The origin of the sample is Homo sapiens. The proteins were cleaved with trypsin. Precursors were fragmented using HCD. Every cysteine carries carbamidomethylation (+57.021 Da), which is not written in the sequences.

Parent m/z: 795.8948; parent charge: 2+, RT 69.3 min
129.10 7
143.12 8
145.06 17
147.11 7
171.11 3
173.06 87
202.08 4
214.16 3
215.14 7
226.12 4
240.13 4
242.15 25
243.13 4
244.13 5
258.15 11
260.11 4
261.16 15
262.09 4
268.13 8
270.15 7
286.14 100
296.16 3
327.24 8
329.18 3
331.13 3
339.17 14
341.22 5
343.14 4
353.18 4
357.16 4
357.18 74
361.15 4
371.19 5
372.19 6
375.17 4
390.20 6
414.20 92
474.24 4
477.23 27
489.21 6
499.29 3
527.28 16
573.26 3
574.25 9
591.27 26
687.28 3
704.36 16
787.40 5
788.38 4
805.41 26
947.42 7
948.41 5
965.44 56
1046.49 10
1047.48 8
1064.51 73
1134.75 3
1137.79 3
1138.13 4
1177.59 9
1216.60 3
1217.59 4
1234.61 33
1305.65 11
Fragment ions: {"286.14": "b2", "414.20": "b4", "173.06": "b1", "357.18": "b3", "1064.51": "y9", "965.44": "y8", "1234.61": "y11", "477.23": "y4", "805.41": "y7", "591.27": "y5", "242.15": "int LAG", "145.06": "a1", "704.36": "y6", "527.28": "b5", "261.16": "y2", "339.17": "b3-H2O", "258.15": "a2", "1305.65": "y12", "1046.49": "y9-H2O", "574.25": "y5-NH3", "1177.59": "y10", "268.13": "b2-H2O", "1047.48": "y9-NH3", "143.12": "int GI-CO", "215.14": "int TL", "129.10": "y1-H2O", "947.42": "y8-H2O", "147.11": "y1", "372.19": "y3-H2O", "390.20": "y3", "489.21": "int CTLN", "948.41": "y8-NH3", "341.22": "int AGIV", "787.40": "y7-H2O", "244.13": "y2-NH3", "375.17": "int CTL", "474.24": "int IVCT", "788.38": "y7-NH3", "202.08": "int NS", "357.16": "int CTL-H2O", "262.09": "int CT", "361.15": "int VCT", "343.14": "int VCT-H2O", "260.11": "int VC", "1217.59": "y11-NH3", "329.18": "a3", "331.13": "int NSE", "573.26": "y5-H2O", "499.29": "a5", "171.11": "int GI", "1216.60": "y11-H2O"}
Possible sequences:
1. (+43.01)-ELAGIVCTLNSENK (almost certain, 99%)
Mods: carbamylation on the N-terminus
Precursor mass error: +2.0 ppm
Intensity explained: 94%
Source protein: THUMP domain-containing protein 1 (THUMPD1, Q9NXG2)
Location: 216-229
Organism: Homo sapiens
Neutral mass: 1589.775 Da
Residues whose order the peaks leave open: none